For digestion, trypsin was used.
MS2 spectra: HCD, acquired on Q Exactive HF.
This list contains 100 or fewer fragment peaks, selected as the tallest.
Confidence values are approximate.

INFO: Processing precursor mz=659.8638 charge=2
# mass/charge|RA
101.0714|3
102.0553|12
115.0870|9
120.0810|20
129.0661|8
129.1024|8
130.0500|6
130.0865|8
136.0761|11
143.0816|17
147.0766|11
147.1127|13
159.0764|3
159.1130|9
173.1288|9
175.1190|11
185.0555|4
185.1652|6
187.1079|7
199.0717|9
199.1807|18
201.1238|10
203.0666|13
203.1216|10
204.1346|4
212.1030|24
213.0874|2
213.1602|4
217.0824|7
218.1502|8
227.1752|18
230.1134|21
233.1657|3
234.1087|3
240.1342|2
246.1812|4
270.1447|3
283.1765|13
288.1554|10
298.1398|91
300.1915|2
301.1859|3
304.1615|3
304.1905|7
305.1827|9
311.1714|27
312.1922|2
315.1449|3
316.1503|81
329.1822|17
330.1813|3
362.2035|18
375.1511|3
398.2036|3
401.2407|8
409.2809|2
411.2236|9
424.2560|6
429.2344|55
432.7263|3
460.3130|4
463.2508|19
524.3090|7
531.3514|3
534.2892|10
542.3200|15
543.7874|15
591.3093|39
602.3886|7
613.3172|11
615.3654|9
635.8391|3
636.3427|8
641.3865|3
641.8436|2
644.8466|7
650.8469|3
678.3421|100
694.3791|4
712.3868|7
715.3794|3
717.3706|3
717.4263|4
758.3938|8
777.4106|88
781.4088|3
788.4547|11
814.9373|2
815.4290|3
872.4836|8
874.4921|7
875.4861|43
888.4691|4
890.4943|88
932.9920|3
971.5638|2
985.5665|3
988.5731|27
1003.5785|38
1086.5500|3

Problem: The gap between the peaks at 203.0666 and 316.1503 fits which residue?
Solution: The gap equals 113.0837 and corresponds to leucine or isoleucine (L/I), which has a residue mass of 113.0841.

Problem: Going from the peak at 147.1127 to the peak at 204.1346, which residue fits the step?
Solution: gap=57.0219; residue=glycine (G); residue mass=57.0215

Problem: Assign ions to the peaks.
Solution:
m/z 101.07: int GA-CO
m/z 129.07: int GA
m/z 129.10: y1-H2O
m/z 130.09: y1-NH3
m/z 147.11: y1
m/z 159.08: int TG
m/z 173.13: int SI-CO
m/z 185.06: b2-H2O
m/z 185.17: int LV-CO
m/z 187.11: y2-NH3
m/z 199.18: int II-CO
m/z 201.12: int SI
m/z 203.07: b2
m/z 204.13: y2
m/z 212.10: int GAT-H2O
m/z 213.16: int LV
m/z 227.18: int II
m/z 230.11: int GAT
m/z 288.16: a3
m/z 298.14: b3-H2O
m/z 300.19: int LVS
m/z 305.18: y3
m/z 316.15: b3
m/z 362.20: y4
m/z 401.24: a4
m/z 411.22: b4-H2O
m/z 429.23: b4
m/z 463.25: y5
m/z 524.31: b5-H2O
m/z 534.29: y6
m/z 542.32: b5
m/z 591.31: y7
m/z 641.39: b6
m/z 678.34: y8
m/z 777.41: y9
m/z 872.48: y10-H2O
m/z 890.49: y10
m/z 985.57: y11-H2O
m/z 1003.58: y11

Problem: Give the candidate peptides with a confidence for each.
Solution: DSIILVSGATGTGK
ID confidence: 99%

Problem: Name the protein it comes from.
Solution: Circadian clock protein KaiC3 (kaiC3, P74503), residues 273 to 286.

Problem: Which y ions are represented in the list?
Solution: y1, y2, y3, y4, y5, y6, y7, y8, y9, y10 and y11.

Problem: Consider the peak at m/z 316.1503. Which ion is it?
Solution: m/z 316.1503 is assigned as b3, that is, the first 3 residues (DSI), charge 1+.